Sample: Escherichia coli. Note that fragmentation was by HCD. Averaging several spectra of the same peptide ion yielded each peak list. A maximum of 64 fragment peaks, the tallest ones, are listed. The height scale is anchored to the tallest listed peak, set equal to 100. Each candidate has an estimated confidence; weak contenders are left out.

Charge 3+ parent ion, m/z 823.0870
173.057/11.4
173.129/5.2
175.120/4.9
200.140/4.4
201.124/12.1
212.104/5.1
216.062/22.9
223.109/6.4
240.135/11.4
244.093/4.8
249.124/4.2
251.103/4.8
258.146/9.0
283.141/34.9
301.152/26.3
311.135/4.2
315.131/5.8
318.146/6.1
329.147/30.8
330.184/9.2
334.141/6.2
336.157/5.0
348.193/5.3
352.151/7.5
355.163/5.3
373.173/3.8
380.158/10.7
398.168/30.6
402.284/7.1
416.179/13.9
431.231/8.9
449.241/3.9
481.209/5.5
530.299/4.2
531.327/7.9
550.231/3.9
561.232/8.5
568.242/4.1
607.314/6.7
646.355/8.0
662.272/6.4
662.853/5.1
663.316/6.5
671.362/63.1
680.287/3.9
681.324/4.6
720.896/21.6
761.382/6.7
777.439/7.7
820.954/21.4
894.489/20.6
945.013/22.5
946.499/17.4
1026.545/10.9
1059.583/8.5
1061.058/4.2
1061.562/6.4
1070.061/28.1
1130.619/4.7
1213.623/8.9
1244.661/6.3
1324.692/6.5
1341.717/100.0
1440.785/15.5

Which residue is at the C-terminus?
Lysine (K)

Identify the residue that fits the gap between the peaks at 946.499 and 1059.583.
A residue mass of 113.084, that of leucine or isoleucine (L/I), matches the observed gap of 113.084.

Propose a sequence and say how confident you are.
  [+43.0058]-DGISYTFSIVPNALGKDDEVRK (0.99)

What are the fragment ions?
[(1341.717, "y12"), (671.362, "y12 2+"), (283.141, "PNA internal"), (329.147, "b3"), (398.168, "b4-H2O"), (1070.061, "y19 2+"), (301.152, "a3"), (216.062, "b2"), (945.013, "y17 2+"), (720.896, "y13 2+"), (820.954, "y15 2+"), (894.489, "y16 2+"), (946.499, "y8"), (1440.785, "y13"), (416.179, "b4"), (201.124, "IS internal"), (240.135, "GIS-H2O internal"), (1026.545, "y18 2+"), (330.184, "FSI-H2O internal"), (258.146, "GIS internal"), (1059.583, "y9"), (561.232, "b5-H2O"), (646.355, "y5"), (531.327, "y4"), (777.439, "y14 2+"), (352.151, "SYT internal"), (402.284, "y3"), (761.382, "y6"), (1324.692, "y12-NH3"), (223.109, "SY-CO internal"), (1061.562, "y19-H2O 2+ M+1"), (1244.661, "y11"), (334.141, "SYT-H2O internal"), (318.146, "TFS-H2O internal"), (348.193, "FSI internal"), (173.129, "IS-CO internal"), (662.853, "y12-NH3 2+"), (212.104, "PN internal"), (336.157, "TFS internal"), (251.103, "SY internal"), (1130.619, "y10"), (311.135, "b3-H2O"), (249.124, "TF internal"), (530.299, "y9 2+"), (1061.058, "y19-H2O 2+"), (680.287, "b6"), (449.241, "TFSI internal")]

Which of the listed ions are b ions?
b2, b3, b4 and b6.

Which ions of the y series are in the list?
y3, y4, y5, y6, y8, y9, y10, y11, y12, y13, y14, y15, y16, y17, y18 and y19.